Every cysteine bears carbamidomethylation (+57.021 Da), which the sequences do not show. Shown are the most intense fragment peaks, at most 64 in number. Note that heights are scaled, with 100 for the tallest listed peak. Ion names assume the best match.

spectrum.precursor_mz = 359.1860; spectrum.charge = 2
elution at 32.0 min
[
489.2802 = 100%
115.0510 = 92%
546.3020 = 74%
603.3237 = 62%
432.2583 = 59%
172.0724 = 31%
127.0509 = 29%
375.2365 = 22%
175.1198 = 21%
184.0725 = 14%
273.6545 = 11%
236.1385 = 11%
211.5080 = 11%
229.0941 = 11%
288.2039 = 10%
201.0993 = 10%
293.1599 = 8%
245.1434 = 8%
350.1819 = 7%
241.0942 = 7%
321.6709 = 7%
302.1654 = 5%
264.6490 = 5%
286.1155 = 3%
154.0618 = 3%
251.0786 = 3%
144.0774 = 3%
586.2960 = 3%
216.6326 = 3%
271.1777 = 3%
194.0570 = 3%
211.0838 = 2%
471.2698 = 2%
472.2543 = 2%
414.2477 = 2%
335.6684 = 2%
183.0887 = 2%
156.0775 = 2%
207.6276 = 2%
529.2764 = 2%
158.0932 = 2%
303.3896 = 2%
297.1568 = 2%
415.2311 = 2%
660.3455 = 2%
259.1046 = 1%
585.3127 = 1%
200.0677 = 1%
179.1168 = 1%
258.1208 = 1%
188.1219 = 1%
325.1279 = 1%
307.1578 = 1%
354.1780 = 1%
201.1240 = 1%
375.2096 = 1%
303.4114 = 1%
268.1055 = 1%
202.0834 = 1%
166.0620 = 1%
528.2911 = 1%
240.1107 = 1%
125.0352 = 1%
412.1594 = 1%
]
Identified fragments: y1 +R at 175.12, y2 +I at 288.20, y3 +S at 375.24, y4 +G at 432.26, y4^2+ at 216.63, y5 +G at 489.28, y5^2+ at 245.14, y6 +G at 546.30, y6^2+ at 273.65, y7 +G at 603.32, y7^2+ at 302.17, y8 +G at 660.35, b2 +GG at 115.05, b3 +G at 172.07, b4 +G at 229.09, b5 +G at 286.12, y1-NH3 at 158.09, y2-NH3 at 271.18, y4-H2O at 414.25, y4-NH3 at 415.23, y4-H2O^2+ at 207.63, y5-H2O at 471.27, y5-NH3 at 472.25, y5-H2O^2+ at 236.14, y6-H2O at 528.29, y6-NH3 at 529.28, y6-H2O^2+ at 264.65, y7-H2O at 585.31, y7-NH3 at 586.30, y7-H2O^2+ at 293.16, y8-H2O^2+ at 321.67, b3-H2O at 154.06, b4-H2O at 211.08, b5-H2O at 268.11, b6-H2O at 325.13, b7-H2O at 412.16, a3 at 144.08, a4 at 201.10, a5 at 258.12, prec-H2O^2+ at 350.18, internal-GGS-H2O at 184.07, internal-SI at 201.12, internal-GGS at 202.08, internal-GGGS at 259.10
Suggested sequence: GGGGGGSIR [99%]
Error: +1.2 ppm
Share of listed intensity explained: 89%
Cleavages seen: 8 of 8
Residues whose order the peaks leave open: none

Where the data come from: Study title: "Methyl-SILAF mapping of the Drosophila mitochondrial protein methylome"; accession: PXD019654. The biological source of the sample is Drosophila melanogaster. Protease: trypsin. Ion dissociation was performed by HCD.